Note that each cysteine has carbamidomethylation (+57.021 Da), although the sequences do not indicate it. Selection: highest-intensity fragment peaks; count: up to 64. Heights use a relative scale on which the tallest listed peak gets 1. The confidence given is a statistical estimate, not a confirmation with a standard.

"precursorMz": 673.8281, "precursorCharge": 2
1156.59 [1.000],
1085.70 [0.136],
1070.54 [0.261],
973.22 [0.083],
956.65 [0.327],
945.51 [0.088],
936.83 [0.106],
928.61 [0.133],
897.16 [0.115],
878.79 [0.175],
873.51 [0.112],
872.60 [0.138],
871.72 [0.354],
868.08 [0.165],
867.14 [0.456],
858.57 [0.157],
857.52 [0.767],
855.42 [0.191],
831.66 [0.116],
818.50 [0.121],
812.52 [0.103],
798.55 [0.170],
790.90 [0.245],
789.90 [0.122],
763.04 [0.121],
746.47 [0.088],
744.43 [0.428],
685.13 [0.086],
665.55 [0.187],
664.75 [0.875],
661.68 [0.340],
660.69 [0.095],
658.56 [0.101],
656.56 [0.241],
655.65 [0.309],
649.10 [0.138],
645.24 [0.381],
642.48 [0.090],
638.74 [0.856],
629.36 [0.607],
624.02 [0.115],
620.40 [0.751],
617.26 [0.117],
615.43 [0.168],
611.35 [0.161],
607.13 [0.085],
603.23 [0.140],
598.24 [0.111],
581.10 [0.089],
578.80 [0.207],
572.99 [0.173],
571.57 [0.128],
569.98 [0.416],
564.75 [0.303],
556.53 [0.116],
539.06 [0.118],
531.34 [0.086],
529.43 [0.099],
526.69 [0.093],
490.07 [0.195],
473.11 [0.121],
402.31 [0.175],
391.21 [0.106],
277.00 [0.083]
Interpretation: LYNTGGAGHWVTA (secure)
Formula: C61H87N17O18 | Matched intensity: 25% | Backbone bonds with an ion: 6 of 12 | Protein: Probable transglycosylase SceD (sceD, A6QIT9) | Species: Staphylococcus aureus | Residues whose order the peaks leave open: L1-Y2, G6-V11
Marked peaks:
y8	798.55
y9	855.42
y10	956.65
y11	1070.54
b3	391.21
b11	1156.59
b12^2	629.36
b5-H2O	531.34
prec-H2O^2	664.75

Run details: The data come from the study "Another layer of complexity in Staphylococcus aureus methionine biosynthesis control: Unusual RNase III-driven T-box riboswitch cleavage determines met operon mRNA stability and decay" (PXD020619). The material is from Staphylococcus aureus subsp. aureus str. Newman. Conditions of this sample: strain: Newman; material: cells; medium: chemically defined medium without methionine; treatment: methionine addition after methionine deprivation; dose: 10 mM methionine; time: 60 min after methionine addition; method: Orbitrap Elite, label-free. Enzyme used for proteolysis: trypsin. The spectra were recorded with CID fragmentation. Fragments were measured at unit resolution, so match them within 0.5 m/z.